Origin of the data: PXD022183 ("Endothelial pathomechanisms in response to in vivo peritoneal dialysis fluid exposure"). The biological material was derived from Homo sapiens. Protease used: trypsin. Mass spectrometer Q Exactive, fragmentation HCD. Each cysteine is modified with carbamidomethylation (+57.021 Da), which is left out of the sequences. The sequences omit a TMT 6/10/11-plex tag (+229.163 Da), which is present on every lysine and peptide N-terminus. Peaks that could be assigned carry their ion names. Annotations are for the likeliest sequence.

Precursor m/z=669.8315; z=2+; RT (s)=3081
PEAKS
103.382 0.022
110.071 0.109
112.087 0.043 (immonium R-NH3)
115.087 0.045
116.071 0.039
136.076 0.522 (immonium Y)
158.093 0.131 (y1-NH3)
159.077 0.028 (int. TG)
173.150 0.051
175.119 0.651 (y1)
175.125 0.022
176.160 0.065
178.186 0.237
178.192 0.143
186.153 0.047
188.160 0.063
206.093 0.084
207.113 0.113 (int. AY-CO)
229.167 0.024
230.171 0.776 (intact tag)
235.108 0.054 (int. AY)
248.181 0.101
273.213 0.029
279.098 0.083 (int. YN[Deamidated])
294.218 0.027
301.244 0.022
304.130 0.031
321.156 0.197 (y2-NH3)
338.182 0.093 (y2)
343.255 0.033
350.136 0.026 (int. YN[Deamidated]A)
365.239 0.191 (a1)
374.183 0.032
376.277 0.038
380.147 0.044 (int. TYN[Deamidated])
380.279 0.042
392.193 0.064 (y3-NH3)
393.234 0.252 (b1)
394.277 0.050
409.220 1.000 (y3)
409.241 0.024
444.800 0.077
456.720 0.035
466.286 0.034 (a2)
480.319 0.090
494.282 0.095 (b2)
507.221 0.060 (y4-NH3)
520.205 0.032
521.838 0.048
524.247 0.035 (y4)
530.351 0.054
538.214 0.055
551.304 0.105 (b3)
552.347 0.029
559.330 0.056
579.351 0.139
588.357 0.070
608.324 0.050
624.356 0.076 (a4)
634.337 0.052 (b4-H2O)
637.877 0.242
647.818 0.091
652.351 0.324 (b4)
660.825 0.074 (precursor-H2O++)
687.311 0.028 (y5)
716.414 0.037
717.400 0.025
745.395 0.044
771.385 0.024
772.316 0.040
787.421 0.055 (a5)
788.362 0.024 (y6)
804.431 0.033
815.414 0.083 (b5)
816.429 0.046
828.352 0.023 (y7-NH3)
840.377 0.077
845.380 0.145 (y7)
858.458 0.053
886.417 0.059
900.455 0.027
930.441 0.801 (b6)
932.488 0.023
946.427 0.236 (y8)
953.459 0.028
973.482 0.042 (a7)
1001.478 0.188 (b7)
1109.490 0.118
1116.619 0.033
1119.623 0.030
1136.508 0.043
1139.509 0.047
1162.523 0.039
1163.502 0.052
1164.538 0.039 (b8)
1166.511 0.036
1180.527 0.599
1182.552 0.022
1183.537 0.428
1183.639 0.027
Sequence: YTGTYN[Deamidated]AYR
How sure: very high
Chemical formula: C58[13C]4H88N13[15N]O19 | Precursor mass error: +2.2 ppm | Bonds covered: 8 of 8 | From protein: Mitochondrial brown fat uncoupling protein 1 (UCP1, P25874) | Protein positions: 154-162 | Organism: Homo sapiens | Measured neutral mass: 1337.648 Da